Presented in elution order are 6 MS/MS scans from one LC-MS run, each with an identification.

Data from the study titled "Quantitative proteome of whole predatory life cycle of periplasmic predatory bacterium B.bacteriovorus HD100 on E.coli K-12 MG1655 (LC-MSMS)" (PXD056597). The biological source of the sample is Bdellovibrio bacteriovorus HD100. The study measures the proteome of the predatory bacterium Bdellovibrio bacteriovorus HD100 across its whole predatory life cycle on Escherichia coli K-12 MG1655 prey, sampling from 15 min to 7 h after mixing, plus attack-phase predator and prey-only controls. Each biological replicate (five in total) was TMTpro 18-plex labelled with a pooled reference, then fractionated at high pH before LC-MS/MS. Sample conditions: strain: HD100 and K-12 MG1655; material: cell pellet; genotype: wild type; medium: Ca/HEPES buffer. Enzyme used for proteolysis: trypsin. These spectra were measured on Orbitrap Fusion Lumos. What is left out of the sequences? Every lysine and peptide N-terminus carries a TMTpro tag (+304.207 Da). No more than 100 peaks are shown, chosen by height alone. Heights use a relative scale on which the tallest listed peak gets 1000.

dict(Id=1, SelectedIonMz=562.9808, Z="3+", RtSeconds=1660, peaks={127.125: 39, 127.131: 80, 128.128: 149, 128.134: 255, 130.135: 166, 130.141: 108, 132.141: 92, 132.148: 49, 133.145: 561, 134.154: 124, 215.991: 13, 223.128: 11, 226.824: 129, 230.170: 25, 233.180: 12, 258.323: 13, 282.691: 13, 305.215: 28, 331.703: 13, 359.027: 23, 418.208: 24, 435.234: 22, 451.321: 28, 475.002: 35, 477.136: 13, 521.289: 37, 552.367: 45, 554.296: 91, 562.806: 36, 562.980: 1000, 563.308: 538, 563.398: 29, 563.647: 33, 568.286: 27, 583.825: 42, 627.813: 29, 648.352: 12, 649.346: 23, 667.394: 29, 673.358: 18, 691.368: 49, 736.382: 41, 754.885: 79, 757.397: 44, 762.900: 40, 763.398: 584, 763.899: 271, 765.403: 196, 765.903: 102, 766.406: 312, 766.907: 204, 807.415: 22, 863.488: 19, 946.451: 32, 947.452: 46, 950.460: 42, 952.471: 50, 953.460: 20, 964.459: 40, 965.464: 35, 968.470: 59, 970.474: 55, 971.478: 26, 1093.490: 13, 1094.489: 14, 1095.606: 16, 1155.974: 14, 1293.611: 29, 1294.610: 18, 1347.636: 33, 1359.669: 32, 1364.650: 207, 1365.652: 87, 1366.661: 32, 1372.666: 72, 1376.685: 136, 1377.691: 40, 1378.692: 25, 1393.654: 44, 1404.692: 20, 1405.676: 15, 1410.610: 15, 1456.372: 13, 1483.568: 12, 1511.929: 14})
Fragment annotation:
* 127.125 = tag reporter
* 127.131 = tag reporter
* 128.128 = tag reporter
* 128.134 = tag reporter
* 130.135 = tag reporter
* 130.141 = tag reporter
* 132.141 = tag reporter
* 132.148 = tag reporter
* 133.145 = tag reporter
* 134.154 = tag reporter
* 305.215 = whole tag
* 451.321 = y1
* 521.289 = b2
* 552.367 = y2
* 562.980 = parent+++
* 568.286 = b9++
* 583.825 = y9++
* 648.352 = y10++
* 649.346 = b4
* 667.394 = y3
* 736.382 = b5
* 807.415 = b6
* 863.488 = y5-NH3
* 1095.606 = y8
Peptide: SEAGSAGRDTK
Confidence in the match: 0.90
PTMs: only the fixed ones
Bond coverage: 9 of 10
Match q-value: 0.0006

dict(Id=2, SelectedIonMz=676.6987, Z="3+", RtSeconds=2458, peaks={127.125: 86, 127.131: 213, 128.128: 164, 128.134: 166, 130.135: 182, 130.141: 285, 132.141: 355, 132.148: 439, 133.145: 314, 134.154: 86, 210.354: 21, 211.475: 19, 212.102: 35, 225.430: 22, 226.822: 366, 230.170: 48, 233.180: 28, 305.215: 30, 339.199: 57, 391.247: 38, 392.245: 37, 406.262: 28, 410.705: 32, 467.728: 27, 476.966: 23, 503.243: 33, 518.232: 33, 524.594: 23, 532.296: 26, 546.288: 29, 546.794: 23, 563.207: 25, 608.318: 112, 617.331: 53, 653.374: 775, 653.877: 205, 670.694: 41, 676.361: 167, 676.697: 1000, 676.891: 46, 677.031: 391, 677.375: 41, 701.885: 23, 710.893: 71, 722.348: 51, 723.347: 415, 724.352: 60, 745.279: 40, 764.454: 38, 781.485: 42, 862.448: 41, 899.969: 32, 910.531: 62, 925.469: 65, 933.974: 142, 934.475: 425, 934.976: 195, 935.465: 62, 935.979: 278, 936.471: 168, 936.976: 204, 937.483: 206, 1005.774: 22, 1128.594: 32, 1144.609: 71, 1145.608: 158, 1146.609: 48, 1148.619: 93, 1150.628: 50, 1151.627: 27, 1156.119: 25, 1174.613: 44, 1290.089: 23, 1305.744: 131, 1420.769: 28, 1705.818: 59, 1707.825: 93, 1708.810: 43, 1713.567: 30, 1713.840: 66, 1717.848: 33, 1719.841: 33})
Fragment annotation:
* 127.125 = tag reporter
* 127.131 = tag reporter
* 128.128 = tag reporter
* 128.134 = tag reporter
* 130.135 = tag reporter
* 130.141 = tag reporter
* 132.141 = tag reporter
* 132.148 = tag reporter
* 133.145 = tag reporter
* 134.154 = tag reporter
* 305.215 = whole tag
* 391.247 = y4++
* 546.288 = y12+++
* 608.318 = b3
* 653.374 = y9++
* 653.877 = y9++ isotope
* 670.694 = parent-H2O+++
* 676.697 = parent+++
* 677.031 = parent+++ isotope
* 701.885 = y10-H2O++
* 710.893 = y10++
* 723.347 = b4
* 724.352 = b4 isotope
* 764.454 = y4-NH3
* 781.485 = y4
* 910.531 = y5
* 1305.744 = y9
* 1420.769 = y10
Peptide: STDDPNALESSKR
Confidence in the match: 0.90
PTMs: only the fixed ones
Bond coverage: 5 of 12
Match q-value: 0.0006

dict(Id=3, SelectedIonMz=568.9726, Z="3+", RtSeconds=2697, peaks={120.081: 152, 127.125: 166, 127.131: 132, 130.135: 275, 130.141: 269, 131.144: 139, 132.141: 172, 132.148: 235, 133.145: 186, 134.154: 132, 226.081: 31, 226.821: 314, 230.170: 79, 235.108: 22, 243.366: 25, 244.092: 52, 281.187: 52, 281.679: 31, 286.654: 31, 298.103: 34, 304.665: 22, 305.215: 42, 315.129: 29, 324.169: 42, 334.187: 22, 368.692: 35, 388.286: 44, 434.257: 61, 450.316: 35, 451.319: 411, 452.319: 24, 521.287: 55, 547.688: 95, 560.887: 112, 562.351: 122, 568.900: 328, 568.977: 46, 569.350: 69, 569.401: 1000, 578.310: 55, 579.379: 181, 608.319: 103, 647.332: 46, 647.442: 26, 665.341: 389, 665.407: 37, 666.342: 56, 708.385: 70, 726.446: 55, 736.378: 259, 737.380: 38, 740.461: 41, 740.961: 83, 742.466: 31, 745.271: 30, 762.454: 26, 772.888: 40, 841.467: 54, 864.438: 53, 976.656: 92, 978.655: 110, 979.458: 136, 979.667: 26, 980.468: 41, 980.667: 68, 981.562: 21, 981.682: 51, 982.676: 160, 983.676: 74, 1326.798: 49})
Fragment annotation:
* 120.081 = imm F
* 127.125 = tag reporter
* 127.131 = tag reporter
* 130.135 = tag reporter
* 130.141 = tag reporter
* 131.144 = tag reporter
* 132.141 = tag reporter
* 132.148 = tag reporter
* 133.145 = tag reporter
* 134.154 = tag reporter
* 244.092 = internal-QD
* 281.679 = y2-NH3++
* 305.215 = whole tag
* 315.129 = internal-AQD
* 434.257 = b1
* 451.319 = y1
* 452.319 = y1 isotope
* 521.287 = b2
* 562.351 = y2-NH3
* 579.379 = y2
* 608.319 = b3
* 647.332 = b4-H2O
* 665.341 = b4
* 666.342 = b4 isotope
* 708.385 = a5
* 726.446 = y3
* 736.378 = b5
* 737.380 = b5 isotope
* 841.467 = y4
* 864.438 = b6
* 979.458 = b7
* 980.468 = b7 isotope
Peptide: ESSGAQDFQK
Confidence in the match: 0.99
PTMs: only the fixed ones
Bond coverage: 9 of 9
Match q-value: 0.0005

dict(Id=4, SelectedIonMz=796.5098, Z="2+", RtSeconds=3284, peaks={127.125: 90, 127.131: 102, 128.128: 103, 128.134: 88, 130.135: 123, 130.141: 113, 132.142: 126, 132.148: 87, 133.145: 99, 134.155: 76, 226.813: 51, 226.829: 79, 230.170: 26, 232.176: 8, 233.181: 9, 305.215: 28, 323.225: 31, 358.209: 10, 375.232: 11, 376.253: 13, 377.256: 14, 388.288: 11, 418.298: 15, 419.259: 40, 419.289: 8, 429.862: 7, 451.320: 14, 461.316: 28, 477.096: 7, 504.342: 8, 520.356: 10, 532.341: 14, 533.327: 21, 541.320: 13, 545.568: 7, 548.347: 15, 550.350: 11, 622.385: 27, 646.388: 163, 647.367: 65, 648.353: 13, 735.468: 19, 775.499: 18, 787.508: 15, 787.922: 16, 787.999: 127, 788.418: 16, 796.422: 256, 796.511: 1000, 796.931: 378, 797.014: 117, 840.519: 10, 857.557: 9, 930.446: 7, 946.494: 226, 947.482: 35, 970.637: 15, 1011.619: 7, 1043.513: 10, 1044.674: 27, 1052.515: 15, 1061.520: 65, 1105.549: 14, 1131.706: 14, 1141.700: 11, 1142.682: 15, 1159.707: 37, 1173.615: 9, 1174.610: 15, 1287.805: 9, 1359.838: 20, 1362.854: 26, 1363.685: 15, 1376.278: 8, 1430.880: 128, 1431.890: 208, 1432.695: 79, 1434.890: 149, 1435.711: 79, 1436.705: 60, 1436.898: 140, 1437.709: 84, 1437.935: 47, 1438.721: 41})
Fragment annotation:
* 127.125 = tag reporter
* 127.131 = tag reporter
* 128.128 = tag reporter
* 128.134 = tag reporter
* 130.135 = tag reporter
* 130.141 = tag reporter
* 132.142 = tag reporter
* 132.148 = tag reporter
* 133.145 = tag reporter
* 134.155 = tag reporter
* 305.215 = whole tag
* 451.320 = y1
* 461.316 = b1
* 520.356 = a2
* 548.347 = b2
* 622.385 = y3
* 735.468 = y4
* 787.508 = parent-H2O++
* 787.999 = parent-NH3++
* 796.511 = parent++
* 797.014 = parent++ isotope
* 840.519 = b5-NH3
* 857.557 = b5
* 970.637 = b6
* 1044.674 = y7
* 1131.706 = y8
* 1141.700 = b8
Peptide: RSPLVLGNK
Confidence in the match: 0.90
PTMs: only the fixed ones
Bond coverage: 5 of 8
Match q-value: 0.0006

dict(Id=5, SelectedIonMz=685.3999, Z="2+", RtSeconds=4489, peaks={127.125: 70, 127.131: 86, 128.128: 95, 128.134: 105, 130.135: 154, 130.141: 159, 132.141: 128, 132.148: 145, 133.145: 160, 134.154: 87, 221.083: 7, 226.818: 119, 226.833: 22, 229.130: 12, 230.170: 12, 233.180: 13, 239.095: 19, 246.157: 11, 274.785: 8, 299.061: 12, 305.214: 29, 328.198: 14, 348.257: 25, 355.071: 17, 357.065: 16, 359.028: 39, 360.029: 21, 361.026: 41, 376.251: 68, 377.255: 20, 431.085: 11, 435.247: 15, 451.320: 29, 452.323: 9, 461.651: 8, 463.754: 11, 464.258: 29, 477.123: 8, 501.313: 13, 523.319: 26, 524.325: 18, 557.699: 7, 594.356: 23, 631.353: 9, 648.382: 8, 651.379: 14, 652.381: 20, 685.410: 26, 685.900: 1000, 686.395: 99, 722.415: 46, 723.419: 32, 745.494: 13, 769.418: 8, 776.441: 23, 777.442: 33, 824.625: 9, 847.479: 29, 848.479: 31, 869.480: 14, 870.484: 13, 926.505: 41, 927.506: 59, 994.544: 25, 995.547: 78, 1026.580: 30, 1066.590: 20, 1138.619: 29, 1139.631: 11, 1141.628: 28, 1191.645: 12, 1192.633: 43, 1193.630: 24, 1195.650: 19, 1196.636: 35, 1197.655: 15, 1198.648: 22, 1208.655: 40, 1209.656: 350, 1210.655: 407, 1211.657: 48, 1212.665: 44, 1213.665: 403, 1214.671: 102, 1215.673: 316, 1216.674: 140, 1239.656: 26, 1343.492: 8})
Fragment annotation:
* 127.125 = tag reporter
* 127.131 = tag reporter
* 128.128 = tag reporter
* 128.134 = tag reporter
* 130.135 = tag reporter
* 130.141 = tag reporter
* 132.141 = tag reporter
* 132.148 = tag reporter
* 133.145 = tag reporter
* 134.154 = tag reporter
* 229.130 = y2-NH3
* 246.157 = y2
* 305.214 = whole tag
* 328.198 = y3-NH3
* 348.257 = a1
* 376.251 = b1
* 377.255 = b1 isotope
* 501.313 = y5
* 523.319 = b2
* 524.325 = b2 isotope
* 594.356 = b3
* 631.353 = y6-NH3
* 648.382 = y6
* 651.379 = b4
* 722.415 = b5
* 723.419 = b5 isotope
* 776.441 = y8
* 847.479 = y9
* 848.479 = y9 isotope
* 869.480 = b6
* 870.484 = b6 isotope
* 926.505 = b7
* 994.544 = y10
Peptide: AFAGAFGVVAR
Confidence in the match: 0.90
PTMs: only the fixed ones
Bond coverage: 8 of 10
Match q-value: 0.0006

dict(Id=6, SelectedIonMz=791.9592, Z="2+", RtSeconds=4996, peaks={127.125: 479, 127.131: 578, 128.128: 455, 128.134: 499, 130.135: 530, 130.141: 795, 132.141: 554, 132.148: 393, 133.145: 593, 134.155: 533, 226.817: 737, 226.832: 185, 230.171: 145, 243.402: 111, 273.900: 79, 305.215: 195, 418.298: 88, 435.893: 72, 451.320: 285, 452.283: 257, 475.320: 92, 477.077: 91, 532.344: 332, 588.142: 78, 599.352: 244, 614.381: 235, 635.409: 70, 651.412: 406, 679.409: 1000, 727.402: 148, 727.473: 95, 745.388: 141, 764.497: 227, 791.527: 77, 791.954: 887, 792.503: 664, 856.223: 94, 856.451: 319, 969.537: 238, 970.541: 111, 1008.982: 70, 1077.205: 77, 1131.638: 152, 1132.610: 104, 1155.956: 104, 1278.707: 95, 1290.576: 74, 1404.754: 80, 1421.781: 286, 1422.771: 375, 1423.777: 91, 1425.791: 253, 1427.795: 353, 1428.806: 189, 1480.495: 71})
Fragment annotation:
* 127.125 = tag reporter
* 127.131 = tag reporter
* 128.128 = tag reporter
* 128.134 = tag reporter
* 130.135 = tag reporter
* 130.141 = tag reporter
* 132.141 = tag reporter
* 132.148 = tag reporter
* 133.145 = tag reporter
* 134.155 = tag reporter
* 305.215 = whole tag
* 451.320 = y1
* 452.283 = b1
* 599.352 = b2
* 614.381 = y2
* 727.473 = y3
* 856.451 = b4
* 969.537 = b5
* 970.541 = b5 isotope
* 1131.638 = y6
* 1132.610 = b6
Peptide: FFQELYK
Confidence in the match: 0.99
PTMs: only the fixed ones
Bond coverage: 5 of 6
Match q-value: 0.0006